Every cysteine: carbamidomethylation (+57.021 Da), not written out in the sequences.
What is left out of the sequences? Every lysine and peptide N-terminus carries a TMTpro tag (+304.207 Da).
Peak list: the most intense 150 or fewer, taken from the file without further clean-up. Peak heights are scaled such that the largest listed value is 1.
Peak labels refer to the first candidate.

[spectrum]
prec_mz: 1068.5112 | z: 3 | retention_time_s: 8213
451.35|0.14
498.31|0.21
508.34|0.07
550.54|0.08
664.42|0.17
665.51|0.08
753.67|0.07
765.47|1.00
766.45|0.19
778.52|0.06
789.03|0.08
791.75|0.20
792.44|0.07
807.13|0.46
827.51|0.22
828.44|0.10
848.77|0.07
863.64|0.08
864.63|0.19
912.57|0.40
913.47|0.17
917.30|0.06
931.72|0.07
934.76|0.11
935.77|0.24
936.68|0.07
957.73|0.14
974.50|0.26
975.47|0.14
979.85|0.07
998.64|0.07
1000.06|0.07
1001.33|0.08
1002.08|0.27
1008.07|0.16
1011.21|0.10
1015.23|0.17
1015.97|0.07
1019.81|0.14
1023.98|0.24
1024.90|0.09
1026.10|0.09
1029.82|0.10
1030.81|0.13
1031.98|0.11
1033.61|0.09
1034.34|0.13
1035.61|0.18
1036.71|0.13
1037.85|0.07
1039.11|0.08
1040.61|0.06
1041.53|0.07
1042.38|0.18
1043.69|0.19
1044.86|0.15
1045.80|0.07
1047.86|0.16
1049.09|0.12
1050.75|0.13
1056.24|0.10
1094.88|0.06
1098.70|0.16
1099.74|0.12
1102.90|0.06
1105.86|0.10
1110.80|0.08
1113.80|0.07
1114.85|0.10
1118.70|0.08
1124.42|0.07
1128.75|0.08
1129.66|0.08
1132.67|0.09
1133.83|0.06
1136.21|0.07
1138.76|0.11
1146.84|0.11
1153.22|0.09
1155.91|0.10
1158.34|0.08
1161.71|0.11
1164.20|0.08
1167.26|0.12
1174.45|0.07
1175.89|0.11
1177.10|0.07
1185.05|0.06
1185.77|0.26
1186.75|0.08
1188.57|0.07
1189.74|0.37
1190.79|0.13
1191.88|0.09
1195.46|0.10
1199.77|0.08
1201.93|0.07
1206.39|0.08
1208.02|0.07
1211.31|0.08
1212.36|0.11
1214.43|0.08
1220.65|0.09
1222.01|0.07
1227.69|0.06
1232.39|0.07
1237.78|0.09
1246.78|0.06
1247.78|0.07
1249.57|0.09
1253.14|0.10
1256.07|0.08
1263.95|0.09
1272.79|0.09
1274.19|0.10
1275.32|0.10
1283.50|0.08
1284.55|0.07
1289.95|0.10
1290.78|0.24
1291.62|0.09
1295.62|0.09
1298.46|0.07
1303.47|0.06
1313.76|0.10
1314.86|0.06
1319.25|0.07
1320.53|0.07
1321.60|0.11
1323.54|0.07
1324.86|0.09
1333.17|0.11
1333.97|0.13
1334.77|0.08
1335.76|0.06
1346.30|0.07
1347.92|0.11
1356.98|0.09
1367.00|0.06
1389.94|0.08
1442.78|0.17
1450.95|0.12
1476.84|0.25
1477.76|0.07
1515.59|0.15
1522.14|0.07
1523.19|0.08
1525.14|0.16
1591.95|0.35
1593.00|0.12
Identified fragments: 498.31 [y4], 664.42 [b3], 665.51 [b3 13C], 765.47 [y7], 766.45 [y7 13C], 778.52 [y13²⁺], 807.13 [y14²⁺], 827.51 [b4], 828.44 [b4 13C], 864.63 [y15²⁺], 912.57 [y8], 913.47 [y8 13C], 957.73 [y17²⁺], 974.50 [b5], 975.47 [b5 13C], 1008.07 [y18²⁺], 1033.61 [a6], 1043.69 [y19²⁺ or b6-H2O], 1098.70 [y9], 1099.74 [y9 13C], 1118.70 [b7], 1146.84 [b18²⁺], 1161.71 [a8], 1185.77 [y10], 1186.75 [y10 13C], 1211.31 [b19-H2O²⁺], 1290.78 [b9], 1291.62 [b9 13C], 1313.76 [y11], 1314.86 [y11 13C], 1442.78 [y12], 1450.95 [b24²⁺], 1476.84 [b11], 1477.76 [b11 13C], 1515.59 [b25²⁺], 1591.95 [b12], 1593.00 [b12 13C]
Sequence: DLMYFSGATGEN[+0.9840]GIEQSWFPAVGHER
Probability correct: 98%
Could also be: none
Modifications: deamidation on N12
Molecular formula: C137[13C]7H208N34[15N]2O45S
Intensity explained: 39%
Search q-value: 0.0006
Source protein: Centrosomal protein of 85 kDa (CEP85, Q6P2H3)
Protein's organism: Homo sapiens
Neutral mass: 3202.512 Da
Order not fixed by the main ion series: D1-M3, S6-G7, G10-E11, P20-V22, G23-H24

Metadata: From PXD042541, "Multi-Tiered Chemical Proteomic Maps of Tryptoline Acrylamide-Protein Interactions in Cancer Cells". Species sampled: Homo sapiens. Experimental condition: strain: Ramos; material: cells. Proteolytic enzyme: trypsin. Fragmentation was carried out by CID. MS2 resolution: low (0.5 m/z tolerance).